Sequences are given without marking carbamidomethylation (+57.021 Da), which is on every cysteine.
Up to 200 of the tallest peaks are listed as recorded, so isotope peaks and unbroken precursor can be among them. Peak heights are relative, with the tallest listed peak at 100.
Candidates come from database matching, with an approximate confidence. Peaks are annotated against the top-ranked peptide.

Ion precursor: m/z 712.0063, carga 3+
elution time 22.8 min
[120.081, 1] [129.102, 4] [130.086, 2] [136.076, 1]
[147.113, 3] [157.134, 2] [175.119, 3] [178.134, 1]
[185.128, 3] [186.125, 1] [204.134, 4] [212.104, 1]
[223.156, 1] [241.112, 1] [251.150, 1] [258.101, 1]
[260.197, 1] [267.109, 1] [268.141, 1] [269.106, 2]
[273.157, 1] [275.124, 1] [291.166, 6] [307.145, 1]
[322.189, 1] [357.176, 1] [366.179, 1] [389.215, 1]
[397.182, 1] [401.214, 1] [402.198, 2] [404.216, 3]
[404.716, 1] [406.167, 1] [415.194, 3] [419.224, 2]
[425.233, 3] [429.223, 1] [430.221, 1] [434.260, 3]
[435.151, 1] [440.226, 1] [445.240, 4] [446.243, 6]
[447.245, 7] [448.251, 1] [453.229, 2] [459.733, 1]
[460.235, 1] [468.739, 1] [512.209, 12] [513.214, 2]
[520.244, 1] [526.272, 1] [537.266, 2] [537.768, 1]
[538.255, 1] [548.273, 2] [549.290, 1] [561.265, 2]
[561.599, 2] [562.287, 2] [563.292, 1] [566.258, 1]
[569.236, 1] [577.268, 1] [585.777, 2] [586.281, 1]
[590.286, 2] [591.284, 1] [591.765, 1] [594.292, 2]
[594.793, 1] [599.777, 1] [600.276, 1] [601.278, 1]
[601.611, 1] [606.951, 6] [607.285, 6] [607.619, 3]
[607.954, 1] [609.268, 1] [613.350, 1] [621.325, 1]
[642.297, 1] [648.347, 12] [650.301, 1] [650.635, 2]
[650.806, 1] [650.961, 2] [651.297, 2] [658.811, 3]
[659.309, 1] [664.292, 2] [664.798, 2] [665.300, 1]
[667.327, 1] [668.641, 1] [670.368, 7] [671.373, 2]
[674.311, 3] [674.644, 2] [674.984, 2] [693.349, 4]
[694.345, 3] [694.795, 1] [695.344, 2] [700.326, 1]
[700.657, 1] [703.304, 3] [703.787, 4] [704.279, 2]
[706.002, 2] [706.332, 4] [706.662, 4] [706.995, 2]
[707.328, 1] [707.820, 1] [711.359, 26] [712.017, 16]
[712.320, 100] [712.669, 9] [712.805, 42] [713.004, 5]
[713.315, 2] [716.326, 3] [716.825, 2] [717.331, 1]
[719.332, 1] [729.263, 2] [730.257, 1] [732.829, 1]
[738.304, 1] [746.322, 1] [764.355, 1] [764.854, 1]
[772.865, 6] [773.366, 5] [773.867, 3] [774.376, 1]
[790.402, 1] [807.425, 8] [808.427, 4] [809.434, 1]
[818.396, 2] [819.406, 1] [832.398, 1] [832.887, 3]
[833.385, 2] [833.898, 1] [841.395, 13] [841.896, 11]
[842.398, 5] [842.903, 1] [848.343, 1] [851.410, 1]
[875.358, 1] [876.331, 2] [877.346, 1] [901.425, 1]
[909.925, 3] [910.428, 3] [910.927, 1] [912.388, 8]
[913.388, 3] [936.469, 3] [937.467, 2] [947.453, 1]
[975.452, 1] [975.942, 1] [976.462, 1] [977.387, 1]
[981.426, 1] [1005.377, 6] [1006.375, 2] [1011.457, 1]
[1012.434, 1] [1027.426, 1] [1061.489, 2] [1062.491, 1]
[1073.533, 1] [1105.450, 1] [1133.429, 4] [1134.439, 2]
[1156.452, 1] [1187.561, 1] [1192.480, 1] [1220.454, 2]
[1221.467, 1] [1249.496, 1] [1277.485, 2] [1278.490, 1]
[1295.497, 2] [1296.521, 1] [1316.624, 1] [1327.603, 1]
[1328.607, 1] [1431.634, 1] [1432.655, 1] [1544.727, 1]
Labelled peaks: 175.119 y1 +R, 322.189 y2 +F, 613.350 y4 +YK, 670.368 y5 +G, 807.425 y6 +H, 404.216 y6^2, 936.469 y7 +E, 468.739 y7^2, 1073.533 y8 +H, 537.266 y8^2, 1187.561 y9 +N, 594.292 y9^2, 1316.624 y10 +E, 658.811 y10^2, 1431.634 y11 +D, 716.326 y11^2, 1544.727 y12 +I, 772.865 y12^2, 841.395 y13^2 +H, 909.925 y14^2 +H, 606.951 y14^3, 975.452 y15^2 +M, 650.635 y15^3, 674.311 y16^3 +A, 185.128 b2 +LA, 453.229 b4 +MH, 590.286 b5 +H, 818.396 b7 +ID, 947.453 b8 +E, 1061.489 b9 +N, 599.777 b10^2 +H, 664.292 b11^2 +E, 732.829 b12^2 +H, 790.402 y6-NH3, 459.733 y7-H2O^2, 585.777 y9-NH3^2, 650.301 y10-NH3^2, 707.820 y11-NH3^2, 764.355 y12-NH3^2, 832.398 y13-H2O^2, 832.887 y13-NH3^2, 157.134 a2, 425.233 a4, 706.002 precursor-H2O^3, 706.332 precursor-NH3^3, 366.179 int(HID), 406.167 int(MHH), 120.081 immonium F, 136.076 immonium Y, 404.716 y6^2 M+1, 460.235 y7-H2O^2 M+1, 537.768 y8^2 M+1, 586.281 y9-NH3^2 M+1, 591.284 b5 M+1, 594.793 y9^2 M+1, 600.276 b10^2 M+1, 607.285 y14^3 M+1, 607.619 y14^3 M+2, 607.954 y14^3 M+3, 650.806 y10-NH3^2 M+1, 659.309 y10^2 M+1, 664.798 b11^2 M+1, 665.300 b11^2 M+2, 671.373 y5 M+1, 674.644 y16^3 M+1, 674.984 y16^3 M+2, 706.662 precursor-NH3^3 M+1, 706.995 precursor-NH3^3 M+2, 707.328 precursor-NH3^3 M+3, 716.825 y11^2 M+1, 717.331 y11^2 M+2, 764.854 y12-NH3^2 M+1, 773.366 y12^2 M+1, 773.867 y12^2 M+2, 774.376 y12^2 M+3, 808.427 y6 M+1, 809.434 y6 M+2, 819.406 b7 M+1, 833.385 y13-NH3^2 M+1, 841.896 y13^2 M+1, 842.398 y13^2 M+2, 842.903 y13^2 M+3, 910.428 y14^2 M+1, 910.927 y14^2 M+2, 937.467 y7 M+1, 1062.491 b9 M+1
Match: LAMHHIDENHEHGYKFR
P(correct): 99%
Calculated monoisotopic mass: 2132.9963 Da | Precursor mass error: +0.4 ppm | Bonds covered: 15 of 16 | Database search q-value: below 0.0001 | From protein: Cystatin fetuin-A-type domain-containing protein (ahsg1, A0A8P4FWC9) | Location: 39-55 | Taxon: Dicentrarchus labrax | Observed mass: 2132.997 Da | Residues the ladder does not order: Y14-K15

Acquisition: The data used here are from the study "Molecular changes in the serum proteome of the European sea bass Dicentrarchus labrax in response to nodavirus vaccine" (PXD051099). The biological source of the sample is Dicentrarchus labrax. The sample: material: blood serum. The proteins underwent trypsin digestion. MS instrument: Orbitrap Exploris 480.